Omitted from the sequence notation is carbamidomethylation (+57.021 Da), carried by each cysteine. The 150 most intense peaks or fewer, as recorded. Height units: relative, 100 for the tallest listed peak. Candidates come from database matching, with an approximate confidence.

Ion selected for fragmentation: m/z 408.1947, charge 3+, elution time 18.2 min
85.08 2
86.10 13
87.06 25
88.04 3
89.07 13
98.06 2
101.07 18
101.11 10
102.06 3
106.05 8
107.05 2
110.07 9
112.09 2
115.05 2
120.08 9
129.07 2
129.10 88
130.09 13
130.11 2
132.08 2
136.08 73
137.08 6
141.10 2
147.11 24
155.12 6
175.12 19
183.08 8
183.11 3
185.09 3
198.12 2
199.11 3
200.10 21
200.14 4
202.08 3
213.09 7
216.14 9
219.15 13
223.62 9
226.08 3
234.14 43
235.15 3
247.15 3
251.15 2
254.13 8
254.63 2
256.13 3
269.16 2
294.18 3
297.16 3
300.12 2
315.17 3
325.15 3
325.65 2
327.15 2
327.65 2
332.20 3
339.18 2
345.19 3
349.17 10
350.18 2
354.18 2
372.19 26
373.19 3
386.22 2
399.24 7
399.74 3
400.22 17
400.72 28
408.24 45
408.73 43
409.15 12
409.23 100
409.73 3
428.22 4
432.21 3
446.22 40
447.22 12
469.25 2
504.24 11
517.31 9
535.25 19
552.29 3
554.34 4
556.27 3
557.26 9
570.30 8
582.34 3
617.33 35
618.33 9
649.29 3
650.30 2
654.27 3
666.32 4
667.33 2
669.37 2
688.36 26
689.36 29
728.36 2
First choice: KADGYNQPDSK
Assignment confidence: 99%
Elemental formula: C51H79N15O20 | Mass error: -0.3 ppm | Intensity explained: 44% | Cleavages seen: 9 of 10 | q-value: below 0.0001 | Neutral mass: 1221.562 Da | Residues the ladder does not order: K1-A2
Fragment annotation: [(87.06, "imm(N)"), (88.04, "imm(D)"), (101.07, "imm(Q)"), (101.11, "a1"), (129.10, "y1-H2O"), (130.09, "y1-NH3"), (130.11, "y1-H2O iso1"), (136.08, "imm(Y)"), (137.08, "imm(Y) iso1"), (147.11, "y1"), (183.11, "b2-NH3"), (200.14, "b2"), (216.14, "y2-H2O"), (223.62, "y4^2+"), (234.14, "y2"), (235.15, "y2 iso1"), (297.16, "b3-H2O"), (315.17, "b3"), (325.15, "b6^2+"), (325.65, "b6^2+ iso1"), (349.17, "y3"), (350.18, "y3 iso1"), (354.18, "b4-H2O"), (372.19, "b4"), (373.19, "b4 iso1"), (428.22, "y4-H2O"), (446.22, "y4"), (447.22, "y4 iso1"), (535.25, "b5"), (556.27, "y5-H2O"), (557.26, "y5-NH3"), (649.29, "b6"), (650.30, "b6 iso1")]

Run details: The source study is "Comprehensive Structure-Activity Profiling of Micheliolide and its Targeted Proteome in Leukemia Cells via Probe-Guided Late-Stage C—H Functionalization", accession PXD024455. Organism(s): Homo sapiens. Recorded for this sample: strain: M9-ENL1; material: cell lysate; extract: neutravidin pull-down with biotinylated micheliolide probe. Digested with trypsin. Instrument used: Q Exactive Plus. Fragmentation used: HCD.